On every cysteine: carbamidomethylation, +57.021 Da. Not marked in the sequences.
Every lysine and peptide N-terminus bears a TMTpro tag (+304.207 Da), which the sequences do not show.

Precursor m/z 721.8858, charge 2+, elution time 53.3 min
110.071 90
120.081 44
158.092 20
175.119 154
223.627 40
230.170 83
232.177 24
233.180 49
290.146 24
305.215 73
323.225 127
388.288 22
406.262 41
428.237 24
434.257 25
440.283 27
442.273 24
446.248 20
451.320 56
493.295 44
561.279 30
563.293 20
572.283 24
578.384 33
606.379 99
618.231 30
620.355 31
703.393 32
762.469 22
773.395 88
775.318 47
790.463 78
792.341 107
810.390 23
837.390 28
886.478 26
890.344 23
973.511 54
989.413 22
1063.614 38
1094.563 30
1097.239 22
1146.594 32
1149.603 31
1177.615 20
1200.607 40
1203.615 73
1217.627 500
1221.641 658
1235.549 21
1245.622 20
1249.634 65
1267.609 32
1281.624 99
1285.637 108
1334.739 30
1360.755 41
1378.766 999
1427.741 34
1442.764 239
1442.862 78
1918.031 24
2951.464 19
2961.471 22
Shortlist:
1. TSLPSPM(+15.99)FSR, probability 0.90
Molecular formula: C57[13C]7H104N14[15N]2O19S
Error: +0.7 ppm
Intensity explained: 20%
Backbone bonds with an ion: 5 of 9
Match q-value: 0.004
Protein match: Oxysterol-binding protein-related protein 1 (Osbpl1a, Q8K4M9)
Location: 535-544
Protein's organism: Rattus norvegicus
Precursor neutral mass: 1441.757 Da
Explained peaks:
110.071 90 ?
120.081 44 imm(F)
158.092 20 y1-NH3+
175.119 154 y1+
223.627 40 ?
230.170 83 ?
232.177 24 ?
233.180 49 ?
290.146 24 ?
305.215 73 tag ion
323.225 127 ?
388.288 22 ?
406.262 41 b1+
428.237 24 ?
434.257 25 ?
440.283 27 ?
442.273 24 ?
446.248 20 ?
451.320 56 ?
493.295 44 b2+
561.279 30 ?
563.293 20 ?
572.283 24 ?
578.384 33 a3+
606.379 99 b3+
618.231 30 ?
620.355 31 ?
703.393 32 ?
762.469 22 a5+
773.395 88 y7-CH4SO+
775.318 47 ?
790.463 78 b5+
792.341 107 ?
810.390 23 ?
837.390 28 y7+
886.478 26 y8-CH4SO+
890.344 23 ?
973.511 54 y9-CH4SO+
989.413 22 ?
1063.614 38 ?
1094.563 30 ?
1097.239 22 ?
1146.594 32 ?
1149.603 31 ?
1177.615 20 ?
1200.607 40 ?
1203.615 73 ?
1217.627 500 ?
1221.641 658 ?
1235.549 21 ?
1245.622 20 ?
1249.634 65 ?
1267.609 32 ?
1281.624 99 ?
1285.637 108 ?
1334.739 30 ?
1360.755 41 ?
1378.766 999 ?
1427.741 34 ?
1442.764 239 precursor+
1442.862 78 ?
1918.031 24 ?
2951.464 19 ?
2961.471 22 ?

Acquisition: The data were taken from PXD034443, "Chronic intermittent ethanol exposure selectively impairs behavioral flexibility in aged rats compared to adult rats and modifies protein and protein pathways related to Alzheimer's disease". Derived from Rattus norvegicus. Digested with trypsin. Acquisition instrument: Q Exactive HF.